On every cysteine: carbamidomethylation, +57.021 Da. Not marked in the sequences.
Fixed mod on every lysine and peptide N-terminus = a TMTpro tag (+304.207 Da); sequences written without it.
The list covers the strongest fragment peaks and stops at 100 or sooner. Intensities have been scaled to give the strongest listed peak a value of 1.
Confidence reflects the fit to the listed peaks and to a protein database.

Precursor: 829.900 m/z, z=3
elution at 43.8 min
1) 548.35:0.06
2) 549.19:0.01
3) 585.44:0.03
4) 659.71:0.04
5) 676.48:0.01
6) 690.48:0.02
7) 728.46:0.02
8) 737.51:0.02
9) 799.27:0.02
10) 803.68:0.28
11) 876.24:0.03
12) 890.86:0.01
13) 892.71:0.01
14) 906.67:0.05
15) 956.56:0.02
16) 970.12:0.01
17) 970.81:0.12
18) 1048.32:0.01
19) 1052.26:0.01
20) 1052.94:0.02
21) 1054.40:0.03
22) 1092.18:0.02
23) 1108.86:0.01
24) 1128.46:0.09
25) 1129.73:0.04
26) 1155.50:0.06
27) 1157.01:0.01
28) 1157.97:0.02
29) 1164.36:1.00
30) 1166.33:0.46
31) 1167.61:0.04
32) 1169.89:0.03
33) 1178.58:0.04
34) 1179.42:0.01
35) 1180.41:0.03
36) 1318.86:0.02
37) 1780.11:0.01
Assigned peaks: y2 at 548.35 | y6 at 1318.86 | y7++ at 876.24 | b1 at 737.51 | b2 at 1169.89 | b2++ at 585.44 | b5++ at 906.67 | b6++ at 970.81 | y2 isotope at 549.19
Matches:
#1 KKPLKQPK - 0.90
Theoretical neutral mass: 2486.6743 Da
Explained intensity: 14%

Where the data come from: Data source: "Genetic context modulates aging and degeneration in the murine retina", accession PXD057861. The sample was sourced from Mus musculus. Sample details: material: retina; mixed conditions: nine mouse strains at 4, 12 and 18 months, both sexes, plus pooled carrier channel. For digestion, trypsin was used. Mass spectrometer: Orbitrap Eclipse. Fragmentation method: CID. Fragment tolerance: 0.5 m/z.